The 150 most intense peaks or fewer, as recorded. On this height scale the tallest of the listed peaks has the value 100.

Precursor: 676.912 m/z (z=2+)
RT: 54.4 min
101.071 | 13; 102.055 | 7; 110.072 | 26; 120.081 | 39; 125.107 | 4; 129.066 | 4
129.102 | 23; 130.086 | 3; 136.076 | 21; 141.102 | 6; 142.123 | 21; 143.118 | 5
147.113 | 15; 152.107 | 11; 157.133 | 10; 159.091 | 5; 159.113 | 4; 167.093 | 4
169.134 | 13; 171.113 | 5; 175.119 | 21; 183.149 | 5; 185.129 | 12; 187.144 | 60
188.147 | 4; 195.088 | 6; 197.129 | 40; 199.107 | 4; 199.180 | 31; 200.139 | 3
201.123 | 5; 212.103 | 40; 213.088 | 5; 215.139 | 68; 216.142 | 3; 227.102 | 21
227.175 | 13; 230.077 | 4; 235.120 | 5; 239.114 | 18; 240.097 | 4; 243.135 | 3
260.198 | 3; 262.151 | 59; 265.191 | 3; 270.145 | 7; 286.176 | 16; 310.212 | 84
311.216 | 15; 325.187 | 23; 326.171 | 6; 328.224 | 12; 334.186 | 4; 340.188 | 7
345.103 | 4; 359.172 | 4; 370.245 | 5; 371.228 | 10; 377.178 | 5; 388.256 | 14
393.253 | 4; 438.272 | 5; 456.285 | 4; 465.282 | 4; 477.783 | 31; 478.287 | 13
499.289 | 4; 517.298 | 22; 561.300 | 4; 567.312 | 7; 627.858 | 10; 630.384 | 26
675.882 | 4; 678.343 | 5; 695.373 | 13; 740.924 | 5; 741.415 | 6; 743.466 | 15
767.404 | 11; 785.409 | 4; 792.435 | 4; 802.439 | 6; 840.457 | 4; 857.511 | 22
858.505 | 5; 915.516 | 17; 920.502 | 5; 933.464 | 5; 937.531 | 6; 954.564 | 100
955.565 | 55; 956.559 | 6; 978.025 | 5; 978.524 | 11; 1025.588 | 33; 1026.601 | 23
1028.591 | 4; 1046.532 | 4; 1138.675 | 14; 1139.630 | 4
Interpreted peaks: [(954.564, "y(8)"), (310.212, "b(3)-H2O"), (215.139, "b(2)"), (187.144, "a(2)"), (955.565, "y(8) 13C"), (197.129, "b(2)-H2O"), (212.103, "internal PN"), (1025.588, "y(9)"), (477.783, "y(8)^2"), (199.180, "internal LL-CO"), (630.384, "y(5)"), (325.187, "internal PNL"), (129.102, "y(1)-H2O"), (517.298, "y(4)"), (857.511, "y(7)"), (286.176, "internal TIA"), (311.216, "b(3)-H2O 13C"), (743.466, "y(6)"), (147.113, "y(1)"), (1138.675, "y(10)"), (388.256, "y(3)"), (695.373, "internal PNLLEQ"), (478.287, "y(8)^2 13C"), (101.071, "imm. Q"), (227.175, "internal LL"), (328.224, "b(3)"), (185.129, "internal IA"), (157.133, "internal IA-CO"), (371.228, "y(3)-NH3"), (567.312, "internal PNLLE"), (102.055, "imm. E"), (937.531, "y(8)-NH3"), (370.245, "y(3)-H2O"), (438.272, "internal PNLL"), (188.147, "a(2) 13C"), (499.289, "y(4)-H2O"), (216.142, "b(2) 13C"), (130.086, "y(1)-NH3"), (260.198, "y(2)"), (243.135, "internal LE")]
Ranked matches:
1) LTIAPNLLEQLK - 0.99
PTMs: none; Molecular formula: C62H109N15O18; Theoretical neutral mass: 1351.8075 Da; Matched intensity: 63%; Precursor neutral mass: 1351.809 Da

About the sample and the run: The proteins underwent trypsin digestion. These are HCD spectra acquired on Q Exactive HF.